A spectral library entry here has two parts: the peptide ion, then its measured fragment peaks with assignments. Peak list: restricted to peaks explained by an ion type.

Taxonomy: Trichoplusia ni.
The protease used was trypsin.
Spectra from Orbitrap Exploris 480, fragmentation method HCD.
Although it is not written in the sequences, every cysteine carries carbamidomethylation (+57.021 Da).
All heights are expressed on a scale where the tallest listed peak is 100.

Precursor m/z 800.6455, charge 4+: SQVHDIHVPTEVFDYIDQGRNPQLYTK
	120.081, 12 = immonium F
	129.102, 22 = y1-H2O
	136.076, 23 = immonium Y
	147.113, 18 = y1
	171.112, 21 = int. PT-CO
	199.107, 23 = int. PT
	216.098, 50 = b2
	248.160, 29 = y2
	310.140, 16 = int. PTE-H2O
	328.150, 29 = int. PTE
	409.201, 100 = b7++
	411.223, 21 = y3
	427.219, 20 = int. VPTE
	458.734, 18 = b8++
	567.252, 28 = b5
	602.825, 26 = y10++
	622.307, 21 = b11++
	680.336, 51 = b6
	689.316, 14 = int. PTEVFD
	749.417, 14 = y6
	762.046, 35 = y19+++
	762.380, 54 = y19+++ iso1
	789.401, 28 = y13-H2O++
	798.411, 27 = y13++
	817.395, 92 = b7
	855.923, 24 = y14++
	888.470, 20 = a8
	916.463, 74 = b8
	929.459, 60 = y15++
	962.480, 12 = y24+++
	978.993, 35 = y16++
	1043.516, 39 = y17++
	1094.040, 37 = y18++
	1142.565, 87 = y19++
	1204.642, 13 = y10
	1319.673, 13 = y11
P(correct): 90%

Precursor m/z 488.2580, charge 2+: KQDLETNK
	129.102, 100 = y1-H2O
	130.087, 9 = y1-NH3
	147.113, 22 = y1
	239.151, 8 = b2-H2O
	240.133, 9 = b2-NH3
	261.155, 20 = y2
	362.204, 16 = y3
	479.746, 35 = precursor-NH3++
	604.331, 14 = y5
	719.361, 27 = y6
	830.392, 19 = y7-NH3
	847.412, 25 = y7
P(correct): 99%

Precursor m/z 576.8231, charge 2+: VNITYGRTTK
	129.102, 10 = y1-H2O
	130.086, 4 = y1-NH3
	147.113, 6 = y1
	186.124, 7 = a2
	197.092, 13 = b2-NH3
	214.118, 93 = b2
	327.203, 7 = b3
	413.724, 6 = y7++
	461.260, 4 = y8-H2O++
	470.266, 15 = y8++
	518.773, 4 = y9-NH3++
	527.288, 15 = y9++
	545.304, 4 = y5-NH3
	562.331, 16 = y5
	708.367, 4 = y6-NH3
	725.393, 49 = y6
	808.435, 7 = y7-H2O
	809.413, 8 = y7-NH3
	826.442, 100 = y7
	921.521, 4 = y8-H2O
	939.525, 38 = y8
	1006.528, 4 = b9
	1053.569, 14 = y9
P(correct): 99%

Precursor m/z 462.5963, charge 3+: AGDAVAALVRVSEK
	129.066, 46 = b2
	129.102, 34 = y1-H2O
	130.086, 24 = y1-NH3
	143.081, 14 = int. AA
	143.118, 39 = int. AV-CO
	147.113, 30 = y1
	159.077, 12 = int. DA-CO
	171.113, 28 = int. AV
	187.071, 26 = int. DA
	216.098, 11 = a3
	242.150, 15 = int. AVA
	244.092, 96 = b3
	276.155, 9 = y2
	286.140, 14 = int. DAV
	287.135, 10 = a4
	315.129, 17 = b4
	415.758, 13 = y7++
	451.277, 26 = y8++
	486.795, 76 = y9++
	536.330, 48 = y10++
	571.847, 23 = y11++
	618.356, 14 = y5
	629.361, 17 = y12++
	657.872, 14 = y13++
	717.426, 30 = y6
	830.510, 48 = y7
	901.546, 66 = y8
	972.582, 100 = y9
P(correct): 99%